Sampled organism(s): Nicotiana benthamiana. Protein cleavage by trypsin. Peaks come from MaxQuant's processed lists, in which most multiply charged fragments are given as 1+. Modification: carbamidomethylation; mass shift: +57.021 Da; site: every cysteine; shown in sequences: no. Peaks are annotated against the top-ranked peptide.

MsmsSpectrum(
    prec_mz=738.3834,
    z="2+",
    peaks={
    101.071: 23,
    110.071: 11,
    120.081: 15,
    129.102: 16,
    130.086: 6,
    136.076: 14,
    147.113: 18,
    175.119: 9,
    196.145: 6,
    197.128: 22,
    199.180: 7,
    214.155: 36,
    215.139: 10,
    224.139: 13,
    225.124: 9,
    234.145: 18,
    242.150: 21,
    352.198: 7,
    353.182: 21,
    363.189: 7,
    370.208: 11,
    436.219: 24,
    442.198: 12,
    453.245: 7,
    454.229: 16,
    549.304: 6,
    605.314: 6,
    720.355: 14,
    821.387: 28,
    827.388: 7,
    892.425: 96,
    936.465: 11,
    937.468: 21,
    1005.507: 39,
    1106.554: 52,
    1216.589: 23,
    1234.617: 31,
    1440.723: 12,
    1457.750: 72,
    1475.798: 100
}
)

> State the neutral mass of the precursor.
Computed: 1474.752 Da. Method: (m/z − 1.00728) × 2.

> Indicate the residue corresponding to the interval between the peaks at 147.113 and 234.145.
A difference of 87.032 is observed; it matches serine (S), residue mass 87.032.

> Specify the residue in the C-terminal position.
Residue: lysine (K).

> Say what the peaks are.
y1 +K at 147.113, y2 +S at 234.145, y3 +E at 363.189, y5 +EL at 605.314, y7 +TD at 821.387, y8 +A at 892.425, y9 +I at 1005.507, y10 +T at 1106.554, y11 +Q at 1234.617, b2 +QL at 242.150, b3 +Q at 370.208, y1-H2O at 129.102, y1-NH3 at 130.086, b2-H2O at 224.139, b2-NH3 at 225.124, b3-H2O at 352.198, b3-NH3 at 353.182, b4-H2O at 453.245, b4-NH3 at 454.229, a1 at 101.071, a2 at 214.155, TI-H2O internal at 197.128, TI internal at 215.139

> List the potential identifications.
  QLQTIATDELESK (0.99)

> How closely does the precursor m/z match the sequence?
The expected m/z is 738.3830, making the error +0.5 ppm.

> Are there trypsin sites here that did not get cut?
Missed sites: 0.

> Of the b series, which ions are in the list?
b2 and b3.

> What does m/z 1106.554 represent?
For m/z 1106.554, the assignment is y10: the last 10 residues (TIATDELESK), charge 1+.